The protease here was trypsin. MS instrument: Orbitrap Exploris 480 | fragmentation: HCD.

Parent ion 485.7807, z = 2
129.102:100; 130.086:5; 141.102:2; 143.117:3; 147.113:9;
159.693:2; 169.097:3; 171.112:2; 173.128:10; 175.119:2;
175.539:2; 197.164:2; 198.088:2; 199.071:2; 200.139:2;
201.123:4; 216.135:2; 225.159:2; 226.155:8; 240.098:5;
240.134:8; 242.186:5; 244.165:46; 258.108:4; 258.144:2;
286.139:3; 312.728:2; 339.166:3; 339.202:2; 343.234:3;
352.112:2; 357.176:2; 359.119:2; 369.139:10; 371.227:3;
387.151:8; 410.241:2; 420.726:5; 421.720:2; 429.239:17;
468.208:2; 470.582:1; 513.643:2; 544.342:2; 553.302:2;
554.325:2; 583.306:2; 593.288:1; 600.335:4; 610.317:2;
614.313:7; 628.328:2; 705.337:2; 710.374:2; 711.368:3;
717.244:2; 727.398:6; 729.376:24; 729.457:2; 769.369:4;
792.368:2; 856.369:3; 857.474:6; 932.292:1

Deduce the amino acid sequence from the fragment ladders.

The precursor, m/z 485.7807 with charge state 2+, has neutral mass 969.547 Da.

The y ladder begins at 19.018 (water plus a proton) and is read from the C-terminus:
y1 147.113: +128.095 = K
y2 244.165: +97.052 = P
y3 343.234: +99.069 = V
y5 600.335: +257.101 = a gap that fits A + W, or E + Q (order open)
y6 729.376: +129.041 = E
y7 857.474: +128.098 = K
Intact peptide (MH+) less the final y ion: 113.08 = L/I

b series read N-terminus first; origin at a proton (1.007):
b2 242.186: +241.179 = a gap that fits K + L/I (order open)
b3 371.227: +129.041 = E
b5 628.328: +257.101 = a gap that fits A + W, or E + Q (order open)
b6 727.398: +99.070 = V
Delta (MH+ - H2O - last b): 225.15 = a gap that fits K + P (order open)

So far the sequence reads LKE[gap 257.101]VPK, with masses in place of the unread parts. Read L as L or I.

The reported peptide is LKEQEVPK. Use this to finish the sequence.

257.101 Da is QE, whose residues add up to 257.101.
The whole peptide comes to 969.549 Da, against 969.547 measured.

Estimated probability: 99%
Marked peaks:
- 147.113: y1 +K
- 244.165: y2 +P
- 343.234: y3 +V
- 600.335: y5 +QE
- 729.376: y6 +E
- 857.474: y7 +K
- 429.239: y7²⁺
- 242.186: b2 +LK
- 371.227: b3 +E
- 628.328: b5 +QE
- 727.398: b6 +V
- 129.102: y1-H2O
- 130.086: y1-NH3
- 226.155: y2-H2O
- 583.306: y5-NH3
- 711.368: y6-H2O
- 420.726: y7-NH3²⁺
- 225.159: b2-NH3
- 610.317: b5-H2O
- 710.374: b6-NH3
- 339.166: QEV-H2O internal
- 357.176: QEV internal
- 369.139: EQE-H2O internal
- 387.151: EQE internal